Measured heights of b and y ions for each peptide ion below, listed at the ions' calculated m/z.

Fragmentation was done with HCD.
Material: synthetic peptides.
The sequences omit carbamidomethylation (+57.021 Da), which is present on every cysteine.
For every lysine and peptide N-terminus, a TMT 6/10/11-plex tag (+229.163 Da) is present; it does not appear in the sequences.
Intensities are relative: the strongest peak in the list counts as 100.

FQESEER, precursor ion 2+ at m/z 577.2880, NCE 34
175.119[55] y1;
304.162[100] y2;
377.239[11] b1;
505.297[9] b2;
520.236[20] y4;
634.340[27] b3;
649.279[5] y5;
721.372[20] b4;
777.337[10] y6;
850.414[71] b5;
979.457[28] b6

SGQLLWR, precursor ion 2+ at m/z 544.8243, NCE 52
175.119[71] y1;
317.202[15] b1;
358.216[2] y5²⁺;
361.198[10] y2;
374.224[34] b2;
474.282[56] y3;
502.282[100] b3;
587.366[20] y4;
615.366[14] b4;
728.450[1] b5

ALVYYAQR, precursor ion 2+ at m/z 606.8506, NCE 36
175.119[100] y1;
301.207[48] b1;
303.178[4] y2;
374.215[6] y3;
414.291[50] b2;
513.360[54] b3;
537.278[7] y4;
676.423[73] b4;
700.341[19] y5;
799.410[17] y6;
839.486[39] b5;
910.524[17] b6;
912.494[24] y7

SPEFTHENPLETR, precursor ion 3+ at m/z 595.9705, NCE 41
175.119[48] y1;
276.167[60] y2;
317.202[61] b1;
405.209[10] y3;
414.255[2] b2;
464.740[8] b6²⁺;
498.249[2] y8²⁺;
518.293[9] y4;
529.261[10] b7²⁺;
543.298[100] b3;
586.283[9] b8²⁺;
615.346[56] y5;
634.809[2] b9²⁺;
690.366[59] b4;
729.389[38] y6;
791.414[50] b5;
858.432[31] y7;
928.473[2] b6;
995.490[9] y8;
1096.538[3] y9;
1243.607[1] y10

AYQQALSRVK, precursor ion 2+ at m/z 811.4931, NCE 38
301.207[82] b1;
376.276[100] y1;
464.271[45] b2;
475.344[22] y2;
574.325[40] b8²⁺;
592.329[40] b3;
661.393[11] y9²⁺;
718.477[11] y4;
720.388[29] b4;
791.425[27] b5;
831.561[12] y5;
902.598[28] y6;
904.509[13] b6;
1030.657[25] y7;
1158.716[27] y8;
1321.779[26] y9

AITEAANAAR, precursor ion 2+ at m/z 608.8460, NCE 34
175.119[100] y1;
246.156[7] y2;
301.207[89] b1;
317.193[7] y3;
414.291[43] b2;
431.236[4] y4;
502.273[6] y5;
515.339[13] b3;
573.310[31] y6;
644.382[28] b4;
702.353[7] y7;
715.419[19] b5;
786.456[16] b6;
803.401[22] y8;
900.499[11] b7;
916.485[21] y9;
971.536[11] b8;
1042.573[10] b9

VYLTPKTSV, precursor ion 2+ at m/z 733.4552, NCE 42
205.118[1] y2;
329.239[100] b1;
492.302[64] b2;
580.876[6] b6²⁺;
605.386[38] b3;
631.400[3] b7²⁺;
663.424[7] y4;
674.916[2] b8²⁺;
706.434[28] b4;
760.477[60] y5;
861.524[13] y6;
974.608[5] y7;
1137.672[8] y8

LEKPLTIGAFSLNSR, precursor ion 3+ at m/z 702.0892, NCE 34
175.119[31] y1;
262.151[9] y2;
343.254[31] b1;
376.194[6] y3;
415.281[89] b3²⁺;
463.807[11] b4²⁺;
472.297[35] b2;
489.278[4] y4;
520.349[65] b5²⁺;
570.873[100] b6²⁺;
576.310[15] y5;
627.415[50] b7²⁺;
655.926[52] b8²⁺;
691.445[62] b9²⁺;
723.378[17] y6;
764.979[23] b10²⁺;
808.495[24] b11²⁺;
816.985[23] y13²⁺;
829.555[7] b3;
851.437[49] y8;
865.037[5] b12²⁺;
881.507[17] y14²⁺;
922.058[5] b13²⁺;
964.521[19] y9;
1039.692[2] b5;
1065.569[15] y10;
1140.739[2] b6;
1178.653[2] y11;
1275.706[17] y12

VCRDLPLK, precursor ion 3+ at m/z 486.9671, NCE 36
293.710[28] y3²⁺;
323.189[13] b3²⁺;
329.239[12] b1;
376.276[49] y1;
380.702[100] b4²⁺;
437.244[11] b5²⁺;
485.771[8] b6²⁺;
489.269[11] b2;
489.360[38] y2;
542.313[5] b7²⁺;
565.831[8] y7²⁺;
586.413[92] y3;
645.370[2] b3;
699.497[25] y4;
760.397[10] b4;
814.524[7] y5;
873.481[4] b5;
1083.618[3] b7;
1130.655[2] y7

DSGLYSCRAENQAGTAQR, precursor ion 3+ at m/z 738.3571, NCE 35
175.119[100] y1;
303.178[9] y2;
345.197[49] b1;
374.215[15] y3;
432.229[12] b2;
475.262[9] y4;
489.251[27] b3;
532.284[39] y5;
584.785[35] b8²⁺;
601.305[12] y11²⁺;
602.335[78] b4;
603.321[51] y6;
620.303[12] b9²⁺;
681.321[8] y12²⁺;
684.824[40] b10²⁺;
724.837[12] y13²⁺;
731.379[20] y7;
741.846[30] b11²⁺;
765.398[55] b5;
805.875[44] b12²⁺;
806.368[44] y14²⁺;
841.394[26] b13²⁺;
845.422[44] y8;
852.430[24] b6;
862.910[4] y15²⁺;
869.904[37] b14²⁺;
891.421[19] y16²⁺;
920.428[43] b15²⁺;
934.937[100] y17²⁺;
955.947[25] b16²⁺;
974.465[21] y9;
1012.461[9] b7;
1019.976[38] b17²⁺;
1045.502[35] y10

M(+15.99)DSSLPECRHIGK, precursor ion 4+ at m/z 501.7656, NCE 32
273.694[1] y3²⁺;
333.862[1] y6³⁺;
376.276[3] y1;
377.206[1] b1;
409.227[30] y8³⁺;
433.297[9] y2;
446.922[2] y9³⁺;
492.233[4] b2;
500.290[12] y6²⁺;
546.381[2] y3;
564.811[10] y7²⁺;
579.265[4] b3;
613.337[100] y8²⁺;
666.297[28] b4;
669.879[3] y9²⁺;
683.440[2] y4;
713.395[2] y10²⁺;
729.837[2] b10²⁺;
779.381[6] b5

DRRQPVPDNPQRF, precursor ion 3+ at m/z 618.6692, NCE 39
166.086[7] y1;
251.153[2] b2²⁺;
322.187[5] y2;
329.203[17] b3²⁺;
345.197[65] b1;
393.233[8] b4²⁺;
437.214[5] y7²⁺;
441.759[7] b5²⁺;
450.246[2] y3;
491.293[13] b6²⁺;
501.298[7] b2;
539.820[9] b7²⁺;
547.299[24] y4;
597.333[100] b8²⁺;
654.354[40] b9²⁺;
657.399[2] b3;
661.342[100] y5;
677.355[7] y11²⁺;
702.881[4] b10²⁺;
755.405[20] y12²⁺;
766.910[20] b11²⁺;
776.369[6] y6;
873.421[41] y7;
1069.542[13] y9

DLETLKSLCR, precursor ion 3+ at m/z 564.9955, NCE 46
175.119[100] y1;
335.150[8] y2;
345.197[74] b1;
448.234[7] y3;
458.281[26] b2;
535.266[17] y4;
553.831[6] y7²⁺;
579.860[14] b6²⁺;
587.324[50] b3;
623.376[11] b7²⁺;
674.895[7] y9²⁺;
688.371[38] b4;
801.456[19] b5;
892.524[5] y5